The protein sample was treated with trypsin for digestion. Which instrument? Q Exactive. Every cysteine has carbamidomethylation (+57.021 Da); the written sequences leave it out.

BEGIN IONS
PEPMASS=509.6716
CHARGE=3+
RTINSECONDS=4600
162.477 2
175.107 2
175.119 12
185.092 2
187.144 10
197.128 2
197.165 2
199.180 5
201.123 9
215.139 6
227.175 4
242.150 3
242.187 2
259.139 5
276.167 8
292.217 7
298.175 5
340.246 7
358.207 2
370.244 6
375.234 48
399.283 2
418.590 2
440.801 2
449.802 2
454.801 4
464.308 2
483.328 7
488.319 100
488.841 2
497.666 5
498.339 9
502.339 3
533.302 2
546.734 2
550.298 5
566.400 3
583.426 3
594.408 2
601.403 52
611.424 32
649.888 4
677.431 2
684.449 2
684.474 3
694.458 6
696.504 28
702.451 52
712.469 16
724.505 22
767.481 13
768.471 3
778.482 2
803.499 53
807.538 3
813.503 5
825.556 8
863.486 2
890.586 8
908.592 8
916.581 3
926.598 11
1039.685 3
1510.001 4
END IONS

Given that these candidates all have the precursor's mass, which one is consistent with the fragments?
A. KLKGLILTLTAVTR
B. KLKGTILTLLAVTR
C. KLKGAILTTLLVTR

Answer C: KLKGAILTTLLVTR. Matched b and y ion counts: 4 for A, 4 for B and 15 for C.

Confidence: 99%
Assigned peaks: y1 = 175.119, int. LT-CO = 187.144, int. LT-H2O = 197.128, int. IL-CO = 199.180, int. VT = 201.123, int. LT = 215.139, int. IL = 227.175, int. GAI = 242.150, b2 = 242.187, y2-NH3 = 259.139, y2 = 276.167, y3-NH3 = 358.207, int. LKGA = 370.244, y3 = 375.234, b9-H2O^2+ = 454.801, y4 = 488.319, b5 = 498.339, a6 = 583.426, y5 = 601.403, b6 = 611.424, y6 = 702.451, b7 = 724.505, y7 = 803.499, b8-H2O = 807.538, b8 = 825.556, b9-H2O = 908.592, y8 = 916.581, b9 = 926.598, b10 = 1039.685